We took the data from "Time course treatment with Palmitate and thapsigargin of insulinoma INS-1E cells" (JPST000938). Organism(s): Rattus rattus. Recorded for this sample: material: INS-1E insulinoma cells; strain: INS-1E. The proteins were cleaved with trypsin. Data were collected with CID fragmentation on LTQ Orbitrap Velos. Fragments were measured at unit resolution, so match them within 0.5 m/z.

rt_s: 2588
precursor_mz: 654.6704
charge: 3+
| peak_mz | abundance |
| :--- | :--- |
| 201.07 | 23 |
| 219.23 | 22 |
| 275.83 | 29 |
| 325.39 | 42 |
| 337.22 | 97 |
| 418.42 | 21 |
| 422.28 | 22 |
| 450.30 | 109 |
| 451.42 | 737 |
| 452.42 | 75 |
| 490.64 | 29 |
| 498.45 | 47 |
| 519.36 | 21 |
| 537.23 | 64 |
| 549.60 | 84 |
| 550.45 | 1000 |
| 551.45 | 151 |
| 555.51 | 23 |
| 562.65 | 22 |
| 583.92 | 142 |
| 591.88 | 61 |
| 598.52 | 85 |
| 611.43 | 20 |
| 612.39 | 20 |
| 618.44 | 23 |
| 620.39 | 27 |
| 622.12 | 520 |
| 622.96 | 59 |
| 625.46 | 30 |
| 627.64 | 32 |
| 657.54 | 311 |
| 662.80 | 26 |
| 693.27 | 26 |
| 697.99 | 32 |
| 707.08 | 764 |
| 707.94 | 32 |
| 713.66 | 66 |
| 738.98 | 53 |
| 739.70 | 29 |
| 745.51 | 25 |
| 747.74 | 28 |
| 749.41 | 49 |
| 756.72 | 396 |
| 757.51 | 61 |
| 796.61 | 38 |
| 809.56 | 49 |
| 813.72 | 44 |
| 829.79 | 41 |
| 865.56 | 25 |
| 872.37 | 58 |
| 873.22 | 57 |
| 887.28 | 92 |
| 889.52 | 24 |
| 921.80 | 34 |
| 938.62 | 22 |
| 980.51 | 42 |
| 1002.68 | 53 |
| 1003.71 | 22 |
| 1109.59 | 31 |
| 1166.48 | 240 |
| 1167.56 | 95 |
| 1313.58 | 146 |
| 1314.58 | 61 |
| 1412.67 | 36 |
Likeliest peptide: (+42.01)-M(+15.99)M(+15.99)LSTEGREGFVVK(+304.21)
Conf.: secure, 99%
Calculated monoisotopic mass: 1960.9905 Da
Protein: Heterogeneous nuclear ribonucleoprotein H2 (Hnrnph2, Q6AY09)
Precursor neutral mass: 1960.989 Da
Residues whose order the peaks leave open: T5-E6, G7-R8
Ions assigned:
275.83,y2++
325.39,y3++
337.22,b2
422.28,a3
450.30,b3
451.42,y1
452.42,y1 13C
537.23,b4
550.45,y2
551.45,y2 13C
555.51,b9++
583.92,b10++
598.52,y8++
620.39,b5-H2O
657.54,b11++
707.08,b12++
713.66,y10++
749.41,b6-H2O
756.72,b13++
796.61,y4
813.72,y12++
887.28,y13++
980.51,b8
1109.59,b9
1166.48,b10
1167.56,b10 13C
1313.58,b11
1314.58,b11 13C
1412.67,b12